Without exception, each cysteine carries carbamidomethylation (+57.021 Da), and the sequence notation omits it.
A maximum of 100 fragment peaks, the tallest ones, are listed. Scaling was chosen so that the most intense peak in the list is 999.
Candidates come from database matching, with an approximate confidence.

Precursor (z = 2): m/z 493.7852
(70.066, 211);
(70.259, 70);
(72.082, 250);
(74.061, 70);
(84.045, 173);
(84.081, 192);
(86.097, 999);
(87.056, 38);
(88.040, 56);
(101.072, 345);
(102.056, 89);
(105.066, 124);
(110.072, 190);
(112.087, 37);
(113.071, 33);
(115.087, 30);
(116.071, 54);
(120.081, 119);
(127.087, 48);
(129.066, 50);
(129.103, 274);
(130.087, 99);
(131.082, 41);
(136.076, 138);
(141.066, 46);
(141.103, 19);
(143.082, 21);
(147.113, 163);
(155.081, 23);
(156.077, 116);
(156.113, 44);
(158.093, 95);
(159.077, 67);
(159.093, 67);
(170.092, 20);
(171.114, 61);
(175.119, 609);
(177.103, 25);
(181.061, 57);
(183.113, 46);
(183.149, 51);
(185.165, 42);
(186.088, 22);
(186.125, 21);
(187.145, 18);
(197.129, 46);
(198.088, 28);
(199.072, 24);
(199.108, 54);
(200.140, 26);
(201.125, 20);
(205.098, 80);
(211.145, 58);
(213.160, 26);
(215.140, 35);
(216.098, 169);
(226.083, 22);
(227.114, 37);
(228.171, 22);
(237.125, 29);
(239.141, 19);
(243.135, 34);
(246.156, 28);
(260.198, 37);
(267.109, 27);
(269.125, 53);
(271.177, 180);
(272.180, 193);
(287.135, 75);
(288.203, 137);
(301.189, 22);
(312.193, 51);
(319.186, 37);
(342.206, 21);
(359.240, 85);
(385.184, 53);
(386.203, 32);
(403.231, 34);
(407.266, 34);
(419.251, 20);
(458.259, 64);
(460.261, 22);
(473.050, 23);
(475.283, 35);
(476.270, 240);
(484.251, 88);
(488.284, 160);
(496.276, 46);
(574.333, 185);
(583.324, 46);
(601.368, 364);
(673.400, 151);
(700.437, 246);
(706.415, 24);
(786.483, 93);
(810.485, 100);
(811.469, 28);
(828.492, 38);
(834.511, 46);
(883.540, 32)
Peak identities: {"y1": 175.12, "y2": 246.16, "y3": 359.24, "y4": 488.28, "y5": 601.37, "y5 2+": 301.19, "y6": 700.44, "y7": 828.49, "b2": 159.08, "b3": 287.14, "b4": 386.20, "y1-NH3": 158.09, "y6-NH3 2+": 342.21, "y7-H2O": 810.49, "y7-NH3": 811.47, "b2-H2O": 141.07, "b3-H2O": 269.13, "a2": 131.08, "imm. V": 72.08, "imm. E-H2O": 84.05, "imm. L/I": 86.10, "imm. Q": 101.07, "imm. E": 102.06, "imm. R-NH3": 112.09}
Candidates, best first:
- ASQVLEIAR: secure, 99%
Modifications: none
Cleavages seen: 7 of 8
Source protein: Glucans biosynthesis glucosyltransferase H (mdoH, A0ABD0BKG4)
Location: 780-788
Species: Enterobacter cloacae
Measured neutral mass: 985.556 Da
Residues whose order the peaks leave open: A1-S2

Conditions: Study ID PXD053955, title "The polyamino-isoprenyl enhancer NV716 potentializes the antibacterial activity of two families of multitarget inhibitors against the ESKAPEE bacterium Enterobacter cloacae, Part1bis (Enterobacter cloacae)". Sample source (organism): Enterobacter cloacae. Recorded for this sample: strain: ATCC 23355; material: cell lysate; extract: streptavidin enrichment of click-labelled proteins. The peptides result from digestion with trypsin. Acquired on Q Exactive Plus. Fragments with a clear isotope pattern were recalculated as singly charged ions.